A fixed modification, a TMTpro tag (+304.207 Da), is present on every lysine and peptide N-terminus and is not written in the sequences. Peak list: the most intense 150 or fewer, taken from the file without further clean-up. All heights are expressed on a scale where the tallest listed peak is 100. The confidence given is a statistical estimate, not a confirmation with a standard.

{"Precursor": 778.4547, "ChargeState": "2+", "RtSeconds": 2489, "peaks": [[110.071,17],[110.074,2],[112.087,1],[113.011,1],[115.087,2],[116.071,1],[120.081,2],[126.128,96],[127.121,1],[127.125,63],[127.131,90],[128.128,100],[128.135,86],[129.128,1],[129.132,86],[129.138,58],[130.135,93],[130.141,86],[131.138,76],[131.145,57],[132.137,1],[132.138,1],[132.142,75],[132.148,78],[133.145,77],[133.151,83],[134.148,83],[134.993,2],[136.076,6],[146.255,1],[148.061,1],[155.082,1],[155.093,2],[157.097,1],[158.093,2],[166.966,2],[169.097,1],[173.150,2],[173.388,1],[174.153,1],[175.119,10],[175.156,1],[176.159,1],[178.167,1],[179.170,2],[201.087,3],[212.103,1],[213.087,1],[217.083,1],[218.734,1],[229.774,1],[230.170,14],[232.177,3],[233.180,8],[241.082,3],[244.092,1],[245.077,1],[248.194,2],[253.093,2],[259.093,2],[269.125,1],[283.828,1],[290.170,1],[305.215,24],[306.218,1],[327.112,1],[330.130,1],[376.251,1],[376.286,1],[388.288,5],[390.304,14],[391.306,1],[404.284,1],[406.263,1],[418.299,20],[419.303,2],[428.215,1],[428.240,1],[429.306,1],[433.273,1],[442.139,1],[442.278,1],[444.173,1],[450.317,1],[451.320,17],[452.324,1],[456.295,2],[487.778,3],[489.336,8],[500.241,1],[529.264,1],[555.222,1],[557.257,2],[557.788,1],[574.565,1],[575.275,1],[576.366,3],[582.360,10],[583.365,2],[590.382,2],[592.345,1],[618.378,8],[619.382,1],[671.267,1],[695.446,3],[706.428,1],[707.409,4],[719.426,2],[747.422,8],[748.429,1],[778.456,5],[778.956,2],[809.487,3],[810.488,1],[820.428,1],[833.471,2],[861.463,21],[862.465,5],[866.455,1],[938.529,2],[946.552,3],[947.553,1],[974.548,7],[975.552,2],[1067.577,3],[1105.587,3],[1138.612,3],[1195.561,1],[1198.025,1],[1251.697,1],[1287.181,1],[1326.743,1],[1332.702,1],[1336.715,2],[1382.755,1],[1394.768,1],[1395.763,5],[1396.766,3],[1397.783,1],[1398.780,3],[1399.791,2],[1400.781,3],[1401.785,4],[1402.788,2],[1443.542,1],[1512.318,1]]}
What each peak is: 128.128: tag reporter | 126.128: tag reporter | 130.135: tag reporter | 127.131: tag reporter | 130.141: tag reporter | 128.135: tag reporter | 129.132: tag reporter | 133.151: tag reporter | 134.148: tag reporter | 132.148: tag reporter | 133.145: tag reporter | 131.138: tag reporter | 132.142: tag reporter | 127.125: tag reporter | 129.138: tag reporter | 131.145: tag reporter | 305.215: intact tag | 861.463: b5 | 418.299: b1 | 451.320: y1 | 390.304: a1 | 582.360: y2 | 618.378: b3 | 489.336: b2 | 747.422: b4 | 974.548: b6 | 778.456: parent²⁺ | 862.465: b5 M+1 | 946.552: a6 | 1138.612: y7 | 695.446: y3 | 809.487: y4 | 1067.577: y6 | 1105.587: b7 | 938.529: y5 | 833.471: a5 | 975.552: b6 M+1 | 590.382: a3 | 719.426: a4 | 583.365: y2 M+1 | 778.956: parent²⁺ M+1 | 419.303: b1 M+1 | 129.128: tag reporter | 452.324: y1 M+1 | 748.429: b4 M+1 | 330.130: int(AEE) | 132.137: tag reporter | 444.173: int(AEEN) | 306.218: intact tag M+1 | 810.488: y4 M+1 | 391.306: a1 M+1 | 947.553: a6 M+1 | 132.138: tag reporter | 619.382: b3 M+1 | 127.121: tag reporter
Proposed peptides:
1. IAEENIMK (99%)
Mods: only the fixed ones
Chemical formula: C56[13C]14H120N12[15N]4O20S
Theoretical neutral mass: 1554.8937 Da
Error: +0.8 ppm
Explained intensity: 89%
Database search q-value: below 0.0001
Source protein: Protein FAM50A (FAM50A, Q14320)
Protein positions: 35-42
Neutral mass: 1554.895 Da
Order not shown by the fragments: none

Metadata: The material is from Homo sapiens. Experimental condition: strain: LNCaP; material: nuclear lysate. Proteins were proteolysed with trypsin. Fragmentation by HCD; spectra measured on Orbitrap Exploris 480.